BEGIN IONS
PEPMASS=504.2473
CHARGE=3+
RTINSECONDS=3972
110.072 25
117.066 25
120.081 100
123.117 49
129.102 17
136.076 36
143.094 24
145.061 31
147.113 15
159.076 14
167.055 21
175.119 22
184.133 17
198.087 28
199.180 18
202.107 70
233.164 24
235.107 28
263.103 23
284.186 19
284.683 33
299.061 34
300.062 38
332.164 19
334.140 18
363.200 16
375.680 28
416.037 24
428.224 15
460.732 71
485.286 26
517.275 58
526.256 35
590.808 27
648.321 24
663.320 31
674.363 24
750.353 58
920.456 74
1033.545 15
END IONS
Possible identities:
1) GSADFLGLSHYTSR: 99%
Modifications: none; Formula: C66H99N19O22; Mass error: -0.8 ppm; Intensity explained: 63%; Bonds covered: 10 of 13; Source protein: Lactase/phlorizin hydrolase (Lct, F8VPT3); Residues: 678-691; Taxon: Mus musculus; Observed mass: 1509.720 Da; Residues whose order the peaks leave open: G1-S2, G7-L8, T12-S13
Fragment ions:
- 110.072: immonium H
- 117.066: a2
- 120.081: immonium F
- 136.076: immonium Y
- 145.061: b2
- 159.076: internal SA
- 175.119: y1
- 198.087: b3-H2O
- 235.107: internal DF-CO
- 263.103: internal DF
- 332.164: y5++
- 334.140: internal ADF
- 363.200: y3
- 375.680: y6++
- 460.732: y8++
- 517.275: y9++
- 526.256: y4
- 590.808: y10++
- 648.321: y11++
- 663.320: y5
- 750.353: y6
- 920.456: y8
- 1033.545: y9

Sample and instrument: Taxon: Mus musculus. Experimental condition: strain: C57BL/6; material: jejunum enterocytes. The peptides result from digestion with trypsin. The fragmentation method was HCD.